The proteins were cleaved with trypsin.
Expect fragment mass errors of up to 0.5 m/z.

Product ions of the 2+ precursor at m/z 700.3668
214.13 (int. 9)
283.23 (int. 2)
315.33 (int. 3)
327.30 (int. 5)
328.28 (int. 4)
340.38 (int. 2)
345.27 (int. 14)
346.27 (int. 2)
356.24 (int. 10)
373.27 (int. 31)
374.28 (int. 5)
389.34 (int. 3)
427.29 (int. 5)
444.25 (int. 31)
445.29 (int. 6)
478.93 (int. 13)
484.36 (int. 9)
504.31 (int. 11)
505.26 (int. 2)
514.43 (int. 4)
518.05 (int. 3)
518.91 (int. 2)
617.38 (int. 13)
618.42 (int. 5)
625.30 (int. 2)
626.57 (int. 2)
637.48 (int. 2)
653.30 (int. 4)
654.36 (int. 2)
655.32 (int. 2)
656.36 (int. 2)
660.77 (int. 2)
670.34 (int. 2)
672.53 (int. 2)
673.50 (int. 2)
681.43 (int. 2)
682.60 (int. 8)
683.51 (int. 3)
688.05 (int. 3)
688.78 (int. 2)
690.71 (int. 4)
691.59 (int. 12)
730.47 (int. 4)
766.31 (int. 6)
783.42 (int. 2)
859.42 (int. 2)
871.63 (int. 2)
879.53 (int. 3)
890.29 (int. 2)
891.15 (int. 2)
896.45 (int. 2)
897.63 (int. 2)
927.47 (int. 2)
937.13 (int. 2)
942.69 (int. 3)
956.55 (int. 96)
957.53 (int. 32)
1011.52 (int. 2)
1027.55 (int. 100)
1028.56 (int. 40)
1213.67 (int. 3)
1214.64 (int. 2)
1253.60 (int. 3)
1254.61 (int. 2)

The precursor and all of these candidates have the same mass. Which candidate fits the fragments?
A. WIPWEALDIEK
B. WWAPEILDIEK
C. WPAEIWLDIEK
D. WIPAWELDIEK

Best fit: B
Matched b and y fragment ions: 9 for A, 17 for B, 9 for C and 10 for D.

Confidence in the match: 99%
Fragment assignments:
- 345.27: a2
- 373.27: b2
- 374.28: b2 13C
- 389.34: y3
- 444.25: b3
- 445.29: b3 13C
- 478.93: y8^2
- 504.31: y4
- 505.26: y4 13C
- 514.43: y9^2
- 617.38: y5
- 618.42: y5 13C
- 653.30: b5-NH3
- 654.36: b5-NH3 13C
- 670.34: b5
- 691.59: parent-H2O^2
- 730.47: y6
- 783.42: b6
- 896.45: b7
- 956.55: y8
- 957.53: y8 13C
- 1011.52: b8
- 1027.55: y9
- 1028.56: y9 13C
- 1213.67: y10
- 1214.64: y10 13C
- 1253.60: b10
- 1254.61: b10 13C